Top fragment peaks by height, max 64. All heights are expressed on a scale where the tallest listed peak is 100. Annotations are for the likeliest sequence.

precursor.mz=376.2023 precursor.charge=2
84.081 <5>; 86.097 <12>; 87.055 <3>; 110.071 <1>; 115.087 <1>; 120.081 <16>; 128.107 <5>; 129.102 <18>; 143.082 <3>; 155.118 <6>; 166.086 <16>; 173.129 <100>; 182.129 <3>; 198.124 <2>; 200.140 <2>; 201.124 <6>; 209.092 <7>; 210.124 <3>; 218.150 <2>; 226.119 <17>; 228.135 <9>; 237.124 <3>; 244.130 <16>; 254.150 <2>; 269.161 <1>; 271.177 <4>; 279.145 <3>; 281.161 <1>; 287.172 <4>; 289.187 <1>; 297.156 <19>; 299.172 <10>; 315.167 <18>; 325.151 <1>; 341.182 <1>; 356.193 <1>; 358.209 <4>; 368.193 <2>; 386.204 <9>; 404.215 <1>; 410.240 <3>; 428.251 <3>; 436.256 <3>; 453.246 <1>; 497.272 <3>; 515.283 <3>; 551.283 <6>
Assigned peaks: 84.08 K-NH3 immonium; 86.10 L/I immonium; 120.08 F immonium; 166.09 y1; 182.13 b2-H2O; 200.14 b2; 237.12 y2; 287.17 a3; 297.16 b3-H2O; 315.17 b3; 410.24 b4-H2O; 428.25 b4; 497.27 b5-H2O; 515.28 b5
Leading candidate: AKDLSAF (85%)
Formula: C34H54N8O11
Error: -1.5 ppm
Intensity explained: 30%
Stretches of unproven order: A1-K2

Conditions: The sample comes from Caenorhabditis elegans. Proteins were subjected to digestion with chymotrypsin.